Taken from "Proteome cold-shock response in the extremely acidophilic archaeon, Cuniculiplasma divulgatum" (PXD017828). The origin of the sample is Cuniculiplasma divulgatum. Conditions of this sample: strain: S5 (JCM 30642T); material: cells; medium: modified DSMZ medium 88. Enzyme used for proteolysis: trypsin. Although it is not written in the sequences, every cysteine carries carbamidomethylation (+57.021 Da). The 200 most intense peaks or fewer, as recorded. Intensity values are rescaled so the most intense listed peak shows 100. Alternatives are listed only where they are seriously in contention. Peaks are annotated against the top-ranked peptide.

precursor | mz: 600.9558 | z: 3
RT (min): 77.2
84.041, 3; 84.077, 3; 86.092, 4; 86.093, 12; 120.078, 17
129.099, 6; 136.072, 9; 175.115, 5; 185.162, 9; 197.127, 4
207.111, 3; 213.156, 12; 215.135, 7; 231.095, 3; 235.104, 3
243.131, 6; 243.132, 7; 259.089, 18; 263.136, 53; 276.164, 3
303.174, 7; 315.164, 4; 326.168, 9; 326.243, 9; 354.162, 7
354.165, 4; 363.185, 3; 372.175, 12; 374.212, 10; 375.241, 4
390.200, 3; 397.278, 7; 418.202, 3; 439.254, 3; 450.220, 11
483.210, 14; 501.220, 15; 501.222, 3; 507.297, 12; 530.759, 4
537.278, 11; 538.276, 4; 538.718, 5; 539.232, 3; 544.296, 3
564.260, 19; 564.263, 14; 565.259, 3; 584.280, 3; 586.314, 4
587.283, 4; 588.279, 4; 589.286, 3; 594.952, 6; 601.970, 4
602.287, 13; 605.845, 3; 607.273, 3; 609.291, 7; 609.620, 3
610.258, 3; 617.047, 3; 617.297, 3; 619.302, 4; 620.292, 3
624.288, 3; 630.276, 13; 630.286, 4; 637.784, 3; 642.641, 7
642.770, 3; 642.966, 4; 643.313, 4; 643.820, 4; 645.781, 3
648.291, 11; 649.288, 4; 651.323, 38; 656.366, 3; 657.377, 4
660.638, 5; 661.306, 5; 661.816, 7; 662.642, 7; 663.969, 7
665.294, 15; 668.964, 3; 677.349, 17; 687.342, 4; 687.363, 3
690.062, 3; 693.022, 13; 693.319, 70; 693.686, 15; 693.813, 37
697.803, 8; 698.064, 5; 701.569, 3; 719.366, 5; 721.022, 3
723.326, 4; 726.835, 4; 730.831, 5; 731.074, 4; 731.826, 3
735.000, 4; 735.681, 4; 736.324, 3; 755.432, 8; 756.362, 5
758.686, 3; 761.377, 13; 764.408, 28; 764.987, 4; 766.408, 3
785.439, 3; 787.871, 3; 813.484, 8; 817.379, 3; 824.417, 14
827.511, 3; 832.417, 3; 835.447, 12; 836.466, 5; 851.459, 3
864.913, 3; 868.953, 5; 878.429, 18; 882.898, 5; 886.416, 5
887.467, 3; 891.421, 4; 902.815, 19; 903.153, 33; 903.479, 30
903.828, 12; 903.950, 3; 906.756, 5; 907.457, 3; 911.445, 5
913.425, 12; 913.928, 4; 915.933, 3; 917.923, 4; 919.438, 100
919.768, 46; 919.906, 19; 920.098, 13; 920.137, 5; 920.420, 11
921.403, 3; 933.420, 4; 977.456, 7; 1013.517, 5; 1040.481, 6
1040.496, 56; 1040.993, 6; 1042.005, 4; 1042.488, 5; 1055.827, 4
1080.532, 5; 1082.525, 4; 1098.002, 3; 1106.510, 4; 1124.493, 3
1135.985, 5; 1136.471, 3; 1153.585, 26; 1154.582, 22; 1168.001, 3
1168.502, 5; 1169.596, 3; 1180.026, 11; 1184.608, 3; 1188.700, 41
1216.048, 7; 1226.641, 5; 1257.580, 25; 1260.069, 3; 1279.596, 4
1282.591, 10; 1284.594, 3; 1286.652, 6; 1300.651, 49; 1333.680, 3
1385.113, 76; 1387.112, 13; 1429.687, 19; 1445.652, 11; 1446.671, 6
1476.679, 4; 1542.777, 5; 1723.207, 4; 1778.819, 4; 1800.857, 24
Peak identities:
363.19 → y3 +SEK
450.22 → y4 +S
564.26 → y5 +N
677.35 → y6 +I
824.42 → y7 +F
911.45 → y8 +S
1040.50 → y9 +E
1153.59 → y10 +L
1300.65 → y11 +F
1429.69 → y12 +E
1542.78 → y13 +L
259.09 → b2 +EE
372.18 → b3 +L
501.22 → b4 +E
648.29 → b5 +F
761.38 → b6 +L
977.46 → b8 +ES
354.17 → b3-H2O
483.21 → b4-H2O
630.28 → b5-H2O
1106.51 → b9-H2O
231.10 → a2
620.29 → a5
594.95 → precursor-H2O+++
1800.86 → precursor
120.08 → Imm-F
1154.58 → y10 isotope
Proposed sequence: EELEFLESFINSSEK
Assignment confidence: confident, 99%
Mods: none; Chemical formula: C80H121N17O30; Matched intensity: 22%; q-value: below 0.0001; Measured neutral mass: 1799.846 Da; Residues the ladder does not order: S13-K15